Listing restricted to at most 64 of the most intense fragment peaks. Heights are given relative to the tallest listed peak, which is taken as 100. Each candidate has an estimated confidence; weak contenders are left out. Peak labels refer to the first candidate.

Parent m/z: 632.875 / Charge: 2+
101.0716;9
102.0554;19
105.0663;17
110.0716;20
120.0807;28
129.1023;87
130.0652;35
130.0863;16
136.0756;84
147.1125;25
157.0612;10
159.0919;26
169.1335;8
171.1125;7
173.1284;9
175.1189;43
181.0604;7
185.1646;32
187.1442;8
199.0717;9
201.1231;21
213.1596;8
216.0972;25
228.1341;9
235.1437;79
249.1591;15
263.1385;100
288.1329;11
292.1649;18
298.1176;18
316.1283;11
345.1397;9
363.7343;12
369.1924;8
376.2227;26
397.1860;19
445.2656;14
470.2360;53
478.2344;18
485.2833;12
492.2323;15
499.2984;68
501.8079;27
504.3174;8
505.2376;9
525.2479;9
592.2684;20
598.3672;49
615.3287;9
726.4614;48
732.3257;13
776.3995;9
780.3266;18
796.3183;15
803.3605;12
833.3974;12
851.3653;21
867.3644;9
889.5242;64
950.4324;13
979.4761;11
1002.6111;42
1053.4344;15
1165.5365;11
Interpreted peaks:
175.1189 y1 +R
499.2984 y4 +PQV
598.3672 y5 +V
726.4614 y6 +K
363.7343 y6 2+
889.5242 y7 +Y
445.2656 y7 2+
1002.6111 y8 +I
501.8079 y8 2+
263.1385 b2 +YV
376.2227 b3 +I
235.1437 a2
185.1646 internal VI-CO
213.1596 internal VI
228.1341 internal QV
292.1649 internal YK
504.3174 internal VIYK
101.0716 immonium Q
136.0756 immonium Y
Best match: YVIYKVPQVR (confidence 99%)
Molecular formula: C61H97N15O14; Share of listed intensity explained: 49%; Source protein: U2 small nuclear ribonucleoprotein A' (SNRPA1, P09661); Protein positions: 134-143; Protein's organism: Homo sapiens; Precursor neutral mass: 1263.735 Da; Specificity: one end was not made by the enzyme; Order not shown by the fragments: Y1-V2, P7-V9

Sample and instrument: Sample species: Homo sapiens. Experimental condition: strain: HEK293; material: cell lysate; extract: GFP-Trap affinity pull-down. For digestion, trypsin was used. Instrument and fragmentation method: Q Exactive HF-X, HCD.